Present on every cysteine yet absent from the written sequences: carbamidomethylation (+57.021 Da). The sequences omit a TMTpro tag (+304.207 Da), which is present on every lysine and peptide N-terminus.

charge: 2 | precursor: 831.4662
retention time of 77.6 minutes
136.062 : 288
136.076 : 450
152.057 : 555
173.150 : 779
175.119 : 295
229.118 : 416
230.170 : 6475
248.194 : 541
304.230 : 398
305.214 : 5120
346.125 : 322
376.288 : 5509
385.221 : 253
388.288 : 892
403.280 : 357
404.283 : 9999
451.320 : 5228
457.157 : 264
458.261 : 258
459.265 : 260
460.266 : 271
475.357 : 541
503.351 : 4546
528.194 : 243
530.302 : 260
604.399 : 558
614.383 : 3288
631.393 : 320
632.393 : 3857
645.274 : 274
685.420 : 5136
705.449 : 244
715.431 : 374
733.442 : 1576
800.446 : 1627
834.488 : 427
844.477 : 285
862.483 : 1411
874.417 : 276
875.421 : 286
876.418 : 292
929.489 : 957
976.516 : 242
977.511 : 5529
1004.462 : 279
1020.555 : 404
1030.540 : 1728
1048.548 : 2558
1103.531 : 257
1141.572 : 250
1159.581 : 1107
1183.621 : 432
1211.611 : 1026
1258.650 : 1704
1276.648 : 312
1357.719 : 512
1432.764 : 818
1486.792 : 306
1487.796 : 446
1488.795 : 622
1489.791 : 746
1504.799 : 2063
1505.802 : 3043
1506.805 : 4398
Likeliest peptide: VVETEDAYK
Assignment confidence: 99%
PTMs: only the fixed ones | Chemical formula: C62[13C]14H122N12[15N]4O24 | Calculated monoisotopic mass: 1660.9169 Da | Mass error: +0.6 ppm | Matched intensity: 70% | From protein: Ras-related protein Rab-35 (RAB35, Q15286) | Residues whose order the peaks leave open: none
Peak annotations:
451.320  y(1) +K
614.383  y(2) +Y
685.420  y(3) +A
800.446  y(4) +D
929.489  y(5) +E
1030.540  y(6) +T
1159.581  y(7) +E
1258.650  y(8) +V
404.283  b(1) +V
503.351  b(2) +V
632.393  b(3) +E
733.442  b(4) +T
862.483  b(5) +E
977.511  b(6) +D
1048.548  b(7) +A
1211.611  b(8) +Y
1141.572  y(7)-H2O
715.431  b(4)-H2O
844.477  b(5)-H2O
376.288  a(1)
475.357  a(2)
604.399  a(3)
705.449  a(4)
834.488  a(5)
1020.555  a(7)
1183.621  a(8)
229.118  int. VE
346.125  int. TED
136.076  imm Y
305.214  cleaved tag

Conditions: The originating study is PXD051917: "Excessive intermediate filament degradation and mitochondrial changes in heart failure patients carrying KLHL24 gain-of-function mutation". Origin (species): Homo sapiens. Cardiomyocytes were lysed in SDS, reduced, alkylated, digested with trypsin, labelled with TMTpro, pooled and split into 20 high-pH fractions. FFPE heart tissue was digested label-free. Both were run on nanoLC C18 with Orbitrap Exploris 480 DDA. Cleaved with trypsin. Peptides were fragmented with HCD and the spectra were recorded on Orbitrap Exploris 480.